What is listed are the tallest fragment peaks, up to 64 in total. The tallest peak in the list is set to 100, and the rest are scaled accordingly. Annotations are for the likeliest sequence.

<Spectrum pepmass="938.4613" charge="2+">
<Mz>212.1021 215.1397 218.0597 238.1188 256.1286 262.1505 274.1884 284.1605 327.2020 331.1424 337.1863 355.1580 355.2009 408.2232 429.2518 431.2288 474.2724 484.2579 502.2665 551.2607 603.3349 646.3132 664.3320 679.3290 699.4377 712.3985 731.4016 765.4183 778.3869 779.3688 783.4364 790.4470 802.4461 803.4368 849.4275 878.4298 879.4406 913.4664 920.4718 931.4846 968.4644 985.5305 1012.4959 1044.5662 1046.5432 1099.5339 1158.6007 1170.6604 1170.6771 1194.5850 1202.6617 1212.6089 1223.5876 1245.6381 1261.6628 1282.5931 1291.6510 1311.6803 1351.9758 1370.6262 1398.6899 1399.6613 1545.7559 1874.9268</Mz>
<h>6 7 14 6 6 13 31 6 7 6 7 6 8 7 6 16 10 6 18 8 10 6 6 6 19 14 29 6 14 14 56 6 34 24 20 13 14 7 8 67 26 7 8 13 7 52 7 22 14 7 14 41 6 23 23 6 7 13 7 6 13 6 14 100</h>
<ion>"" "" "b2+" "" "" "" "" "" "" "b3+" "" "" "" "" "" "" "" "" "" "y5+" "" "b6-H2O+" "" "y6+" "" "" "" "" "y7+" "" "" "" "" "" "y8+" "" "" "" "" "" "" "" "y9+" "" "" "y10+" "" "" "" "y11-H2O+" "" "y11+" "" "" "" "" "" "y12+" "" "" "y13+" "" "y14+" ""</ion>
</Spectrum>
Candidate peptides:
* GC(cam)IFSVLSYAVQTSESK	0.99
Formula: C82H130N20O28S
Theoretical neutral mass: 1874.9084 Da
Precursor error: -0.2 ppm
Species: Sordaria macrospora
Observed mass: 1874.908 Da
Order taken from the database: G1-C2, T13-K17

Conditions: The sample is from Sordaria macrospora. Conditions of this sample: material: mycelium; medium: biomalt maize medium (BMM), liquid; time: 3 days growth; extract: anti-TagRFP-T pulldown, in-gel tryptic digest. Proteins were proteolysed with trypsin. Run on Q Exactive HF. The peak lists were processed by MaxQuant, which moves fragments of known charge to their 1+ m/z.